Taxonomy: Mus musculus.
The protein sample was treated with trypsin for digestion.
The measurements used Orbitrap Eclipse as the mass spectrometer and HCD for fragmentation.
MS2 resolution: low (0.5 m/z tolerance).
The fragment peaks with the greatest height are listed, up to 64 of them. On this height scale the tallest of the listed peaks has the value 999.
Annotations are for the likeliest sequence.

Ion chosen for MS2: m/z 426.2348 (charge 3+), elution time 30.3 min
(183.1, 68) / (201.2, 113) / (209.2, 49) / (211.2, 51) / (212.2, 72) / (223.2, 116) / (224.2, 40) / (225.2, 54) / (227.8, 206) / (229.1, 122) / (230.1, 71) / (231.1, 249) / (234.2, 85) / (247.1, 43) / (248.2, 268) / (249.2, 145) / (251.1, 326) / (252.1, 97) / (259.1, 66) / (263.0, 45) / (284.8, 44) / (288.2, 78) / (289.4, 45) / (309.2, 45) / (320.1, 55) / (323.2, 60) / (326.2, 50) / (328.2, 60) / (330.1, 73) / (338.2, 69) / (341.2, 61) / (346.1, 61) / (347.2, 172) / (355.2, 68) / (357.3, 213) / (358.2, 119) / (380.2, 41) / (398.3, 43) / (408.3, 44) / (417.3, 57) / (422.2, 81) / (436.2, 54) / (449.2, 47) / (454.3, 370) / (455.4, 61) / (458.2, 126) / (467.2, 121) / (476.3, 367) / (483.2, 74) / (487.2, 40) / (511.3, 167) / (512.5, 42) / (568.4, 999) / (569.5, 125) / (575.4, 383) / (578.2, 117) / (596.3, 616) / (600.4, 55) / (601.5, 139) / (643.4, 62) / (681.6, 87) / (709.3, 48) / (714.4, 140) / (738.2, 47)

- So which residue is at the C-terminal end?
  Lysine, K.

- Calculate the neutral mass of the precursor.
  It comes to 1275.683 Da, via (m/z − 1.00728) × 3.

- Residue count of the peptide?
  A total of 12 residues.

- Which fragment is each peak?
  a2 at 223.2, y4++ at 227.8, b4++ at 234.2, b2 at 251.1, y6++ at 284.8, b3 at 338.2, y7++ at 341.2, y3 at 357.3, b4-H2O at 449.2, y4 at 454.3, y4 isotope at 455.4, b4 at 467.2, y5 at 511.3, y5 isotope at 512.5, y6 at 568.4, y6 isotope at 569.5, b5-H2O at 578.2, b5 at 596.3, y7 at 681.6, b6 at 709.3

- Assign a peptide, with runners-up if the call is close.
  LHSEELGGPPLK
Confidence: near certain, 99%

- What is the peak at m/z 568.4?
  m/z 568.4 corresponds to y6, i.e. the last 6 residues (GGPPLK), charge 1+.

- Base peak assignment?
  The identity of the m/z 568.4 peak is y6: the last 6 residues (GGPPLK), charge 1+.